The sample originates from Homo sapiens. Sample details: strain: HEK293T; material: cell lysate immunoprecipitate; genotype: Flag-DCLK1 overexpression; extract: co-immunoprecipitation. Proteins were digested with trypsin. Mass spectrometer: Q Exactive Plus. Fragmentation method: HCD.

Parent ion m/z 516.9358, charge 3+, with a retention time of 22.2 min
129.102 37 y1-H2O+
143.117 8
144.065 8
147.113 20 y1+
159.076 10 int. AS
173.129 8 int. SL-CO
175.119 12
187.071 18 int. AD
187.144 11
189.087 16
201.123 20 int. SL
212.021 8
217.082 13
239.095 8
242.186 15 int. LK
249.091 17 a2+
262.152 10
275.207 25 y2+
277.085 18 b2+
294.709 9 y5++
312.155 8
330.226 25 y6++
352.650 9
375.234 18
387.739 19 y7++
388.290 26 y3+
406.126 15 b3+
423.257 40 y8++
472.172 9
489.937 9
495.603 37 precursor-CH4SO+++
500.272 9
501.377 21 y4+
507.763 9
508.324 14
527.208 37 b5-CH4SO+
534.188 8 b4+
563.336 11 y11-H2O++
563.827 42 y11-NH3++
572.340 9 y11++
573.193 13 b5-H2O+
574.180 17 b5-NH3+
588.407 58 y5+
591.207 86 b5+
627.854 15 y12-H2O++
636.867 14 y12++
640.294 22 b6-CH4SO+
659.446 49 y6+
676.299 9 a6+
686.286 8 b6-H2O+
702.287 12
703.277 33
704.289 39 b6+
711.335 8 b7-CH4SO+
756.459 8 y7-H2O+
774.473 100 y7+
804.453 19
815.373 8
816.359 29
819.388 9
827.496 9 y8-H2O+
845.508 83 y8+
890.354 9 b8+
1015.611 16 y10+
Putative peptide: M(ox)EEQGLADASLLKK
Match probability: 99%
Mods: oxidation on M1
Error: -0.6 ppm
Share of listed intensity explained: 78%
Backbone bonds with an ion: 12 of 13
Organism: Homo sapiens
Neutral mass: 1547.786 Da
Order taken from the database: M1-E2